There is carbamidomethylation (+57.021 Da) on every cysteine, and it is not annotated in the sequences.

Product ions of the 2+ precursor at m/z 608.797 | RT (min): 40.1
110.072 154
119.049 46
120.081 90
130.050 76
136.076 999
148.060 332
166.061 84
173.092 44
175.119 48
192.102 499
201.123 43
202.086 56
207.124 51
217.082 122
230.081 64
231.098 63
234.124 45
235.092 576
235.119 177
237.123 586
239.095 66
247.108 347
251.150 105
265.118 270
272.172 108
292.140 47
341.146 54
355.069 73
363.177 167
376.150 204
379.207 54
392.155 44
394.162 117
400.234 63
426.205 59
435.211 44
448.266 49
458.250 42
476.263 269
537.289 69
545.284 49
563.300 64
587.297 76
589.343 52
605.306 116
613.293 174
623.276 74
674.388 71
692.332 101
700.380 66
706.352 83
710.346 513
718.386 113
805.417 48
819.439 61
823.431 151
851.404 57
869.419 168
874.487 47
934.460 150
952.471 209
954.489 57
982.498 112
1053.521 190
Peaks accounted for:
- 148.060: y1
- 235.092: y2
- 613.293: y6
- 710.346: y7
- 823.431: y8
- 952.471: y9
- 1053.521: y10
- 265.118: b2
- 394.162: b3
- 869.419: b8
- 435.211: b8 2+
- 982.498: b9
- 130.050: y1-H2O
- 217.082: y2-H2O
- 692.332: y7-H2O
- 805.417: y8-H2O
- 934.460: y9-H2O
- 247.108: b2-H2O
- 376.150: b3-H2O
- 851.404: b8-H2O
- 426.205: b8-H2O 2+
- 237.123: a2
- 201.123: internal IS
- 207.124: internal PH-CO
- 231.098: internal TE
- 235.119: internal PH
- 292.140: internal PHG
- 363.177: internal PHGA
- 379.207: internal HGAI
- 476.263: internal PHGAI
- 110.072: immonium H
- 136.076: immonium Y
Best match: YTELPHGAISE (confidence 99%)
Mods: none | Formula: C54H81N13O19 | Matched intensity: 72% | Cleavages seen: 8 of 10 | Observed mass: 1215.579 Da

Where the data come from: Sample origin: Homo sapiens. Dissociation method: HCD.